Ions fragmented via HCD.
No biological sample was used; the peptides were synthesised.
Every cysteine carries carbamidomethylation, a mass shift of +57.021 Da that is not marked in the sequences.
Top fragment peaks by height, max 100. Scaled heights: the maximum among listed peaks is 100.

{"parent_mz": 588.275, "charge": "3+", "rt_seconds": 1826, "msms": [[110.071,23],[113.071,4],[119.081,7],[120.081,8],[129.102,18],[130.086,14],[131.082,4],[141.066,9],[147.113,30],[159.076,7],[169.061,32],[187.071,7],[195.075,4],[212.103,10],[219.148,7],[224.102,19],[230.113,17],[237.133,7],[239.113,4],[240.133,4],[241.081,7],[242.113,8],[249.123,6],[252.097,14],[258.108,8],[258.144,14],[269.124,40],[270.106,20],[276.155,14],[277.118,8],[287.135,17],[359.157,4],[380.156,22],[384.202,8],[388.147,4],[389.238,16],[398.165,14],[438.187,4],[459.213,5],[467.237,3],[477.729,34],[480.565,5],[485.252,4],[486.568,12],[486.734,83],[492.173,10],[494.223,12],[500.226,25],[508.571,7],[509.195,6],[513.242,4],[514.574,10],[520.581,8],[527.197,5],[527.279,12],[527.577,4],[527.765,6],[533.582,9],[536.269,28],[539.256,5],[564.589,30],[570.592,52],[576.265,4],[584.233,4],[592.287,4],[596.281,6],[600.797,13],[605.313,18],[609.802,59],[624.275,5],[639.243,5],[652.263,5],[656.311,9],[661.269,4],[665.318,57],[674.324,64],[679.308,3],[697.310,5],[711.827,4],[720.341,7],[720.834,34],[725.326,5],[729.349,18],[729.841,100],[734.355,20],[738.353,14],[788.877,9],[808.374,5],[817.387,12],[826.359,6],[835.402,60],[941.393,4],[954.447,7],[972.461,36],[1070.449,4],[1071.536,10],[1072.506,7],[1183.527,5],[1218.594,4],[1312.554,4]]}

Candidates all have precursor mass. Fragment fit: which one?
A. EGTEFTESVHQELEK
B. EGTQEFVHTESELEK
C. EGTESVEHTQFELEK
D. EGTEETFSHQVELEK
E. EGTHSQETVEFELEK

B

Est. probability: 99%
Fragment ions: 110.071 = imm(H), 120.081 = imm(F), 129.102 = y1-H2O, 130.086 = y1-NH3, 147.113 = y1, 159.076 = a2, 169.061 = b2-H2O, 187.071 = b2, 212.103 = internal TQ-H2O, 230.113 = internal TQ, 237.133 = internal VH, 239.113 = internal HT, 249.123 = internal EF-CO, 258.108 = internal QE, 258.144 = y2-H2O, 269.124 = internal GTQ-H2O, 270.106 = b3-H2O, 276.155 = y2, 277.118 = internal EF, 287.135 = internal GTQ, 359.157 = internal TQE, 384.202 = internal FVH, 389.238 = y3, 398.165 = b4-H2O, 477.729 = y8-H2O++, 485.252 = internal FVHT, 486.734 = y8++, 513.242 = internal EFVH, 536.269 = y9++, 600.797 = y10-H2O++, 605.313 = y5, 609.802 = y10++, 665.318 = y11-H2O++, 674.324 = y11++, 729.349 = y12-H2O++, 729.841 = y12-NH3++, 734.355 = y6, 738.353 = y12++, 788.877 = y13++, 808.374 = y14-H2O++, 817.387 = y14++, 835.402 = y7, 954.447 = y8-H2O, 972.461 = y8, 1071.536 = y9, 1218.594 = y10